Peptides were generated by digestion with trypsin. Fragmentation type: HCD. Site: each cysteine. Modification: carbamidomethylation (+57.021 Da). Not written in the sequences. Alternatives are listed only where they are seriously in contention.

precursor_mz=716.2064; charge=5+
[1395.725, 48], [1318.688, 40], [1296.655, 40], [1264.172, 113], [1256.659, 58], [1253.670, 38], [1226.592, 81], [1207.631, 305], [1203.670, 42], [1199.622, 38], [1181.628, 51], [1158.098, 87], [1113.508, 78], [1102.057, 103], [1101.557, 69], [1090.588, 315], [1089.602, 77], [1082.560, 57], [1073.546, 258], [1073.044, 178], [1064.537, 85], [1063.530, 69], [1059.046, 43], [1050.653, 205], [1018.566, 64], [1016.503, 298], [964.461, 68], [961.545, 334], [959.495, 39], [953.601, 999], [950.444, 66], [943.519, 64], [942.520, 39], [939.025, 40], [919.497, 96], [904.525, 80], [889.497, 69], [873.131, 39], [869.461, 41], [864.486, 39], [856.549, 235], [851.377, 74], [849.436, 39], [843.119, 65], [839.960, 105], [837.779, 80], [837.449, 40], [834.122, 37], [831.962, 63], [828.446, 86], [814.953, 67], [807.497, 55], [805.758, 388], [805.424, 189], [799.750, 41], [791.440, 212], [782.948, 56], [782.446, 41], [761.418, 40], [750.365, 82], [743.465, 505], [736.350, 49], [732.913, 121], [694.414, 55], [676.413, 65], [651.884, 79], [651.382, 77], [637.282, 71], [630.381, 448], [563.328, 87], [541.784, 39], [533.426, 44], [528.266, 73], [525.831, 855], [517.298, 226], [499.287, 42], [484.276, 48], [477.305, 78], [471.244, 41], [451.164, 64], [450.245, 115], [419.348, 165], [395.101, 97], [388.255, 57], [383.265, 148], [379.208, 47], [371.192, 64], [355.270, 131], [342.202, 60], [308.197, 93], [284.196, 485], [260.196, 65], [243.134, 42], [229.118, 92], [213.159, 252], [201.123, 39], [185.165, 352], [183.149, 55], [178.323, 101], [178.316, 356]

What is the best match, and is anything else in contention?
VIAVPHDKLSQLYVDVKEYTDLPPLLLEQIK
Reliability: almost certain

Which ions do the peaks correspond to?
y2 (260.20) | y3 (388.26) | y4 (517.30) | y5 (630.38) | y6 (743.47) | y7 (856.55) | y8 (953.60) | y8^2 (477.31) | y9 (1050.65) | y9^2 (525.83) | b2 (213.16) | b3 (284.20) | b4 (383.27) | b12^2 (651.38) | b13^2 (732.91) | b14^2 (782.45) | b15^2 (839.96) | b16^2 (889.50) | b21^2 (1207.63) | b21^3 (805.42) | b22^2 (1264.17) | b22^3 (843.12) | y4-18 (499.29) | b19-18^2 (1090.59) | a2 (185.17) | a4 (355.27) | int. LS (201.12) | int. DL (229.12) | int. LE (243.13) | int. LPP (308.20) | int. LEQ (371.19) | int. LLEQ (484.28) | int. PLLLEQ (694.41) | b12^2 M+1 (651.88) | b14^2 M+1 (782.95) | b21^3 M+1 (805.76)

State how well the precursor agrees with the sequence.
The deviation from the calculated m/z of 716.2044 is +2.8 ppm.

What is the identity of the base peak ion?
m/z 953.601 represents y8, namely the last 8 residues (PLLLEQIK), charge 1+.

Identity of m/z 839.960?
Peak m/z 839.960 -> b15^2: the first 15 residues (VIAVPHDKLSQLYVD), charge 2+.